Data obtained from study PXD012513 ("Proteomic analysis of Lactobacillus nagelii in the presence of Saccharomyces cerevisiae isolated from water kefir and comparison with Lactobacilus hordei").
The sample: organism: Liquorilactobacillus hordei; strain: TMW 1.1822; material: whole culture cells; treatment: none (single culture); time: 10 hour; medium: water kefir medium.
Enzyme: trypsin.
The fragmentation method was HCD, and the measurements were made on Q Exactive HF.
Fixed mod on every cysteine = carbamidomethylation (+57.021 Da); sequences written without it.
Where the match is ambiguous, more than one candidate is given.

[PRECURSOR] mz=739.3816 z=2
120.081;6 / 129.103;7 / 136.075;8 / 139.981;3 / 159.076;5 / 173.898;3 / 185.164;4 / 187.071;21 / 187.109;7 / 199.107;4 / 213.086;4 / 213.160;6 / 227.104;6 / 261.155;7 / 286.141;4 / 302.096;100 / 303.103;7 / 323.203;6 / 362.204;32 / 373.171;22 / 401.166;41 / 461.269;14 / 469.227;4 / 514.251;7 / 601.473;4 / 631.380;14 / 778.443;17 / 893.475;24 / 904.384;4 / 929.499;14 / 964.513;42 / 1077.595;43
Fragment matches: 261.155 y2 | 362.204 y3 | 461.269 y4 | 631.380 y6 | 778.443 y7 | 893.475 y8 | 964.513 y9 | 1077.595 y10 | 187.071 b2 | 302.096 b3 | 401.166 b4 | 514.251 b5 | 129.103 y1-H2O | 159.076 a2 | 373.171 a4 | 185.164 int VL-CO | 213.160 int VL | 286.141 int ADV | 120.081 F immonium
Hits: {"DADVLADFGLVTNK": "very strong, 99%"}
Calculated monoisotopic mass: 1476.7460 Da | Cleavages seen: 10 of 13 | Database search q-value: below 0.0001 | Protein match: Guanine deaminase (BSQ49_09050, A0A3Q8CA90) | Observed mass: 1476.749 Da | Stretches of unproven order: D1-A2, G9-L10, N13-K14